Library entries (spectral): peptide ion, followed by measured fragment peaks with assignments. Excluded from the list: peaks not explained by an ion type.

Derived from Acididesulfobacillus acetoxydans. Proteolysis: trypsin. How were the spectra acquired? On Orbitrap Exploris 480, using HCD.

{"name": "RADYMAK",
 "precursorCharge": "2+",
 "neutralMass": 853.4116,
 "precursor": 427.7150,
 "ions": [[104.054,0.192,"M immonium"],[129.103,1.000,"y1-H2O+"],[130.087,0.303,"y1-NH3+"],[136.077,0.177,"Y immonium"],[147.114,0.399,"y1+"],[200.140,0.073,"y2-H2O+"],[218.152,0.210,"y2+"],[343.175,0.216,"b3+"],[506.237,0.480,"b4+"],[512.260,0.072,"y4+"],[609.283,0.174,"y5-H2O+"],[637.280,0.420,"b5+"],[680.322,0.280,"y6-H2O+"],[708.322,0.358,"b6+"]]}
Certainty: good

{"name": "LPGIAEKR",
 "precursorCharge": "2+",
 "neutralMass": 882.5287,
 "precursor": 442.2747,
 "ions": [[102.055,0.018,"E immonium"],[155.082,0.080,"int. PG"],[175.120,0.077,"y1+"],[183.150,0.069,"a2+"],[211.145,0.042,"b2+"],[240.172,0.014,"a3+"],[268.167,0.063,"b3+"],[303.215,0.096,"y2+"],[308.694,0.023,"y5++"],[337.205,0.048,"y6++"],[339.203,0.014,"int. PGIA"],[353.257,0.028,"a4+"],[376.726,0.011,"y7-H2O++"],[377.218,0.012,"y7-NH3++"],[381.251,0.010,"b4+"],[385.732,1.000,"y7++"],[432.260,0.034,"y3+"],[468.248,0.027,"int. PGIAE"],[503.296,0.176,"y4+"],[616.381,0.076,"y5+"],[656.372,0.014,"y6-NH3+"],[673.403,0.444,"y6+"],[770.457,0.196,"y7+"]]}
Certainty: firm